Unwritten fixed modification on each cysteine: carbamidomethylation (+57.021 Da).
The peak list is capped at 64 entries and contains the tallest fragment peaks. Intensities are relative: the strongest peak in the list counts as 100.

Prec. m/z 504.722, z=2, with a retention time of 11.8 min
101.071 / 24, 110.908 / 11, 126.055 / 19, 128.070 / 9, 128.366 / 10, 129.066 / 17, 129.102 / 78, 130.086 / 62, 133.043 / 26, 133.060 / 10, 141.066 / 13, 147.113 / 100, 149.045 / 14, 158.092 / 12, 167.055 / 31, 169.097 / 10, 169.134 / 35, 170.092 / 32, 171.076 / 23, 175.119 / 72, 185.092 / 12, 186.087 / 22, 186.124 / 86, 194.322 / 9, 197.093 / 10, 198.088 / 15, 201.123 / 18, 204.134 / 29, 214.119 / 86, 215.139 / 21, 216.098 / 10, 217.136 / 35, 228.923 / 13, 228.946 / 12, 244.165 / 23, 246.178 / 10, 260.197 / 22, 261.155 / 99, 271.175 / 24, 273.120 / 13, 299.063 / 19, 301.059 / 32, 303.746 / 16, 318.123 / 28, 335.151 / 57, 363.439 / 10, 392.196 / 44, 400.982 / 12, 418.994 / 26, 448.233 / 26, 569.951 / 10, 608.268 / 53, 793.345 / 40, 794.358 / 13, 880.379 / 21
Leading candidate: QSGQCICR
Conf.: firm
Mods: only the fixed ones | Elemental formula: C37H65N15O14S2 | Theoretical neutral mass: 1007.4277 Da | Explained intensity: 25% | Bonds covered: 7 of 7 | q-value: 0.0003 | Neutral mass: 1007.429 Da | Order taken from the database: none
Matched peaks:
| m/z | ion |
|---|---|
| 175.119 | y1 |
| 335.151 | y2 |
| 448.233 | y3 |
| 608.268 | y4 |
| 793.345 | y6 |
| 880.379 | y7 |
| 216.098 | b2 |
| 273.120 | b3 |
| 158.092 | y1-NH3 |
| 318.123 | y2-NH3 |
| 198.088 | b2-H2O |
| 101.071 | a1 |
| 133.043 | immonium C(cam) |

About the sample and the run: The biological material was derived from Drosophila melanogaster. The study asks how Drosophila Neuroligin 2 (DNlg2) controls F-actin assembly at the neuromuscular junction. Mass spectrometry was used to find DNlg2-interacting proteins. One experiment used GFP-Trap pull-down of EGFP-tagged DNlg2 against a GFP-only control. The other used GST pull-downs of the extracellular and intracellular DNlg2 fragments incubated with adult fly head lysate. The protein sample was treated with trypsin for digestion. Which instrument and fragmentation? Q Exactive and HCD.